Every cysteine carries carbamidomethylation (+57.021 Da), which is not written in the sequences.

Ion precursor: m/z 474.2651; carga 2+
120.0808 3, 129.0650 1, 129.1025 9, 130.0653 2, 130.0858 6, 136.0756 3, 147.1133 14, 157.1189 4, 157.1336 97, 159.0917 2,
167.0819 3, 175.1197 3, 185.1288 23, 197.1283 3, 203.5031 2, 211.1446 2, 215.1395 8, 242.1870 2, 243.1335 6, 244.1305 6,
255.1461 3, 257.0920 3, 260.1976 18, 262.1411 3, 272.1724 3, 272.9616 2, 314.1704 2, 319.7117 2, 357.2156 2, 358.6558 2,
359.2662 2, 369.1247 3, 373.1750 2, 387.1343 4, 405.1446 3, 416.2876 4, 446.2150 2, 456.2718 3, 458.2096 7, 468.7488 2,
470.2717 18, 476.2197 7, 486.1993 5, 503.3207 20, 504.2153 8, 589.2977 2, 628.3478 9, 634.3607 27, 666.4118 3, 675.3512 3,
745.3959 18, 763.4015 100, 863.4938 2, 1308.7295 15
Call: AIEMSGVLK [65%]; else IAEMSGVIK [35%]
More than one peptide fits the precursor and some of the fragments.
Fragment matches under the best match:
  129.1025 y1-H2O
  130.0858 y1-NH3
  147.1133 y1
  157.1336 a2
  185.1288 b2
  215.1395 int IE-CO
  242.1870 y2-H2O
  243.1335 int IE
  244.1305 int SGV
  260.1976 y2
  314.1704 b3
  357.2156 int SGVL
  359.2662 y3
  405.1446 int EMSG
  416.2876 y4
  503.3207 y5
  634.3607 y6
  745.3959 y7-H2O
  763.4015 y7

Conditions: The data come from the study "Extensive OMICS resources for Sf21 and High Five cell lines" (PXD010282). Species in the dataset: Spodoptera frugiperda and Trichoplusia ni. Sample details: strain: High Five; material: cells; extract: tryptic peptides, high pH reversed-phase prefractionated; method: MaxQuant Andromeda peak list, HCD FTMS. Enzymatic digestion was performed using trypsin. Note that fragments of known charge are reported as if singly charged.